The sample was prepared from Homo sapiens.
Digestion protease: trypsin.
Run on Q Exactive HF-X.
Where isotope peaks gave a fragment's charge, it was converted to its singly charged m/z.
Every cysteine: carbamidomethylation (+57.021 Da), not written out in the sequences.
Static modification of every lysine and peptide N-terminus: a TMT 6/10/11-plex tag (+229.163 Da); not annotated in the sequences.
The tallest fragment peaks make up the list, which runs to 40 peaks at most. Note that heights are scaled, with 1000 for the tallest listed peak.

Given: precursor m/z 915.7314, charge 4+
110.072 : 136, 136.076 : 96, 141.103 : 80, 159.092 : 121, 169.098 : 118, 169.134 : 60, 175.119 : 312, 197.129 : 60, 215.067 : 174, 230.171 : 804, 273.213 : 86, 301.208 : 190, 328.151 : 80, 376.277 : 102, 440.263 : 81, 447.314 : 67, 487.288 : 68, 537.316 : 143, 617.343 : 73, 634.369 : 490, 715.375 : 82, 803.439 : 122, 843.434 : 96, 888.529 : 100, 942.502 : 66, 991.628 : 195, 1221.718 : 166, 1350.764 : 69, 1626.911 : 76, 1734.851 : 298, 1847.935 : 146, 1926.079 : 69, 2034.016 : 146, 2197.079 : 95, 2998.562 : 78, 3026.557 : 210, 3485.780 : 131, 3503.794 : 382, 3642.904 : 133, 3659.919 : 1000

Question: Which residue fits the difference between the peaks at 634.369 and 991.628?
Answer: A difference of 357.259 is observed; it matches lysine (K) with a TMT 6/10/11-plex tag, residue mass 357.258.

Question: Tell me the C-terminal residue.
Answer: It is arginine (R).

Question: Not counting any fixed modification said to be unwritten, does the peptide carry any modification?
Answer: Nope.

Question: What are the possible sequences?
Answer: AWNNQVCCKDLWYLETEKPPPPAR
Match confidence: very strong

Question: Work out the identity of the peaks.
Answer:
136.076: imm. Y
141.103: internal PA-CO
159.092: imm. W
169.098: internal PA
175.119: y1
230.171: whole tag
273.213: a1
301.208: b1
440.263: y4
487.288: b2
537.316: y5
617.343: y6-NH3
634.369: y6
715.375: b4
843.434: b5
942.502: b6
991.628: y7
1221.718: y9
1350.764: y10
1626.911: y12
1734.851: b10
1847.935: b11
1926.079: y14
2034.016: b12
2197.079: b13
2998.562: a18
3026.557: b18
3485.780: b23
3659.919: p

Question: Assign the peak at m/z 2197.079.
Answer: m/z 2197.079 corresponds to b13, i.e. the first 13 residues (AWNNQVCCKDLWY), charge 1+.

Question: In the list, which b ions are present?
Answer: b1, b2, b4, b5, b6, b10, b11, b12, b13, b18 and b23.